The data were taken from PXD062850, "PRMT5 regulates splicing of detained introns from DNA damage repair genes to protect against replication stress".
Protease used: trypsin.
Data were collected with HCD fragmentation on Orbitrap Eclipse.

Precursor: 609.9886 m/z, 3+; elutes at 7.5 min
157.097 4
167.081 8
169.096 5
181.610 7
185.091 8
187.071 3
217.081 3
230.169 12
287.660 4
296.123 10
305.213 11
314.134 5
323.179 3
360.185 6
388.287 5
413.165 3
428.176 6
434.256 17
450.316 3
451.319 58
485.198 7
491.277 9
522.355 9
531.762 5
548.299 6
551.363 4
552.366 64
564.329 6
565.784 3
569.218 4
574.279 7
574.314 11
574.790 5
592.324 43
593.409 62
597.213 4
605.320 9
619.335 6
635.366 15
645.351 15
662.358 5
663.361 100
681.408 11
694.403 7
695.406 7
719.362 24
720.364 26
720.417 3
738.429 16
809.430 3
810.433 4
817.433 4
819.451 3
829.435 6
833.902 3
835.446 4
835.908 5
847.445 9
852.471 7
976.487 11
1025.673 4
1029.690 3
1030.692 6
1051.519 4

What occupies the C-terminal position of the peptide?
The residue is lysine (K).

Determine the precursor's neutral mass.
Mass (neutral) 1826.944 Da, computed as (m/z − 1.00728) × 3.

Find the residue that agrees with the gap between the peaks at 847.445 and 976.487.
Subtraction gives 129.042, which matches the residue mass of glutamate (E) (129.043).

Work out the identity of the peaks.
451.319 -> y1, 552.366 -> y2, 681.408 -> y3, 738.429 -> y4, 852.471 -> y5, 434.256 -> b1, 491.277 -> b2, 592.324 -> b3, 663.361 -> b4, 847.445 -> b6, 976.487 -> b7, 720.417 -> y4-H2O, 835.446 -> y5-NH3, 1051.519 -> y7-NH3, 574.790 -> y8-NH3++, 574.314 -> b3-H2O, 645.351 -> b4-H2O, 829.435 -> b6-H2O, 564.329 -> a3, 635.366 -> a4, 819.451 -> a6, 157.097 -> internal-PS-CO, 167.081 -> internal-PS-H2O, 169.096 -> internal-AP, 185.091 -> internal-PS, 187.071 -> internal-GE, 217.081 -> internal-SE, 296.123 -> internal-PSE-H2O, 314.134 -> internal-PSE, 428.176 -> internal-PSEN, 485.198 -> internal-PSENG, 305.213 -> cleaved tag

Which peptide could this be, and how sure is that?
1) (tmtpro)-EGTAPSENGETK(tmtpro) (99%)